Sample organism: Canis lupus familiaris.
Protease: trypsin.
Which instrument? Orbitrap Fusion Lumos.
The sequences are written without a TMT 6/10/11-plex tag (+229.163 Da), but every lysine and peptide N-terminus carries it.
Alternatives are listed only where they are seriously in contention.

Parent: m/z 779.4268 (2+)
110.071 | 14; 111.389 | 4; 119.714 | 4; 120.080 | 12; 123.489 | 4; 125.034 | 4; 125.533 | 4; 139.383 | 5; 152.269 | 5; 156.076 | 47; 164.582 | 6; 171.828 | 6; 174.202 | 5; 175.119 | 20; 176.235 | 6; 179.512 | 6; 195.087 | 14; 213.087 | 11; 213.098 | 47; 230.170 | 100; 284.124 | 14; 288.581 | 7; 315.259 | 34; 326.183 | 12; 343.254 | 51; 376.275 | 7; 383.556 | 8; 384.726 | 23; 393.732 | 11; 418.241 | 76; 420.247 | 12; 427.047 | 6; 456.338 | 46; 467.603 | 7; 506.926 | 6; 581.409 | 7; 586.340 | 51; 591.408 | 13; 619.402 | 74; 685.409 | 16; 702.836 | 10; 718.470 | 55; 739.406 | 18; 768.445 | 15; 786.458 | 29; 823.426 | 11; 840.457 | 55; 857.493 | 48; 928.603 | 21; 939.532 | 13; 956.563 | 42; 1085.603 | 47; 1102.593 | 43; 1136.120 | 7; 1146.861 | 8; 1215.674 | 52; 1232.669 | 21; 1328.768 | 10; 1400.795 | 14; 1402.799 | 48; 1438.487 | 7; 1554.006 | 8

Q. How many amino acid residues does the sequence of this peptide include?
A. The peptide has 13 residues.

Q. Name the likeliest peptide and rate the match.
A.
* LGADVTAVEFLGH, probability 99%

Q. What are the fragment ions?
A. y1 = 156.076, y2 = 213.098, y3 = 326.183, b1 = 343.254, b4 = 586.340, b5 = 685.409, b6 = 786.458, b7 = 857.493, b8 = 956.563, b9 = 1085.603, b10 = 1232.669, y2-H2O = 195.087, b6-H2O = 768.445, a1 = 315.259, Imm-H = 110.071, Imm-F = 120.080, cleaved tag = 230.170

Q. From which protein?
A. Dihydrolipoyl dehydrogenase, mitochondrial (DLD, P49819), residues 235 to 247.

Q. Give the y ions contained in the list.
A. y1, y2 and y3.

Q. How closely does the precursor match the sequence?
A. m/z calculated: 779.4274. Resulting error: -0.7 ppm.